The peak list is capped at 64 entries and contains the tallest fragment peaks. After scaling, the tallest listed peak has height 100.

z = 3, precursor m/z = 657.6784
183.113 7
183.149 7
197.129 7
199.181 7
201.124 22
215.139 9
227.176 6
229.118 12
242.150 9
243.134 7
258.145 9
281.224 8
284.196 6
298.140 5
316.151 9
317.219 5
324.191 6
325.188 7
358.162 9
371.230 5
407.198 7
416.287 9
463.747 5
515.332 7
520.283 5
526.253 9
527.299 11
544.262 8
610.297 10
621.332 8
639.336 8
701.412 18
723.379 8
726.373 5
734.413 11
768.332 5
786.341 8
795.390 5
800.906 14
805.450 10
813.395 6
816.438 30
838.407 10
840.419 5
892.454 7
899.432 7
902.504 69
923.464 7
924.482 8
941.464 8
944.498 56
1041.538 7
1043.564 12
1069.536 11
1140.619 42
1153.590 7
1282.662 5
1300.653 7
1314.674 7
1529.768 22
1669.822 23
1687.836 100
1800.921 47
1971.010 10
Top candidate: EVLSDLSSPVQDWNLLR (prob. 99%)
PTMs: none
Molecular formula: C87H139N23O29
Calculated mass: 1970.0109 Da
Precursor mass error: +1.2 ppm
Share of listed intensity explained: 34%
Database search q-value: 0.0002
Measured neutral mass: 1970.013 Da
Peak assignments: 515.332 -> y4 | 701.412 -> y5 | 816.438 -> y6 | 944.498 -> y7 | 1043.564 -> y8 | 1140.619 -> y9 | 1314.674 -> y11 | 229.118 -> b2 | 544.262 -> b5 | 463.747 -> y7-H2O^2 | 324.191 -> b3-H2O | 526.253 -> b5-H2O | 639.336 -> b6-H2O | 726.373 -> b7-H2O | 813.395 -> b8-H2O | 201.124 -> a2 | 298.140 -> internal-LSD-H2O | 316.151 -> internal-LSD | 325.188 -> internal-PVQ | 527.299 -> internal-WNLL

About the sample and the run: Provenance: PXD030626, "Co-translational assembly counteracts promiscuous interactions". organism=Saccharomyces cerevisiae. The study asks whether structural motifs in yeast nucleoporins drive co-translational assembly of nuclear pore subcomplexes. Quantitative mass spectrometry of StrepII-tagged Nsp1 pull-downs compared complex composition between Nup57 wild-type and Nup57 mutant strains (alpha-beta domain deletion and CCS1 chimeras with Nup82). Enzyme: trypsin. The mass spectrometer used for acquisition was Orbitrap Fusion Lumos. Charge deconvolution was applied to those fragments whose charge was readable.